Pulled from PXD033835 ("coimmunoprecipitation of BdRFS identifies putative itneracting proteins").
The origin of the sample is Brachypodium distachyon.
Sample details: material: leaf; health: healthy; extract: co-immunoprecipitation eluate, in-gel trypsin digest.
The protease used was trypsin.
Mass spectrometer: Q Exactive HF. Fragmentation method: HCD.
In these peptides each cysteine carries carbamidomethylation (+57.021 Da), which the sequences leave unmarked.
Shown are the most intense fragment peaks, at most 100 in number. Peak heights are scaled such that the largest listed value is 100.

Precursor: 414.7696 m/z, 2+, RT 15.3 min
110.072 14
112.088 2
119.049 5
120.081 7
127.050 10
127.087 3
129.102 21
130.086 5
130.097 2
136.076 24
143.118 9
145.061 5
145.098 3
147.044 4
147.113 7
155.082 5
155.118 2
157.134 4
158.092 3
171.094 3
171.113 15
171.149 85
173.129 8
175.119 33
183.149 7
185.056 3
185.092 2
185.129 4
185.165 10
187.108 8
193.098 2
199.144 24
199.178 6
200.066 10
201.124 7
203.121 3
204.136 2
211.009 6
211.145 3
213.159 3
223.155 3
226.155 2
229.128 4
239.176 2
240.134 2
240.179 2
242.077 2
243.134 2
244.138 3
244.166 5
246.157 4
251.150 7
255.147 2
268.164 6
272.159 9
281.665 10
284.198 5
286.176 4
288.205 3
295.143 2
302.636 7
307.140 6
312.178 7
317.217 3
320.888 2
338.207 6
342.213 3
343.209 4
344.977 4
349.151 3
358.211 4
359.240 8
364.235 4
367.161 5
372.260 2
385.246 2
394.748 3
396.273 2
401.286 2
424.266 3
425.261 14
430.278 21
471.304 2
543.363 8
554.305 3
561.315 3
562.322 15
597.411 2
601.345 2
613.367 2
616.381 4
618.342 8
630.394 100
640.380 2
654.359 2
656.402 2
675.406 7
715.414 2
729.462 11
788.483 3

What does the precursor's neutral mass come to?
The m/z less the proton mass (1.00728), all multiplied by 2, is 827.525 Da.

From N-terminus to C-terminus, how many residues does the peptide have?
Length: 8 residues.

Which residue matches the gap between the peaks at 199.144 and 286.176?
Peak-to-peak difference 87.032; matches serine (S), residue mass 87.032.

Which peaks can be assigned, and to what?
175.12 (y1 +R), 246.16 (y2 +A), 359.24 (y3 +I), 430.28 (y4 +A), 543.36 (y5 +L), 630.39 (y6 +S), 729.46 (y7 +V), 199.14 (b2 +VV), 286.18 (b3 +S), 158.09 (y1-17), 229.13 (y2-17), 342.21 (y3-17), 613.37 (y6-17), 268.16 (b3-18), 171.15 (a2), 157.13 (internal-LA-28), 173.13 (internal-SL-28), 185.13 (internal-LA), 187.11 (internal-VS), 201.12 (internal-SL), 272.16 (internal-SLA), 385.25 (internal-SLAI), 112.09 (imm. R-17)

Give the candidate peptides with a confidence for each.
- VVSLAIAR [secure]

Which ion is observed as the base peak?
The peak at m/z 630.394 is assigned to y6, which represents the last 6 residues (SLAIAR), charge 1+.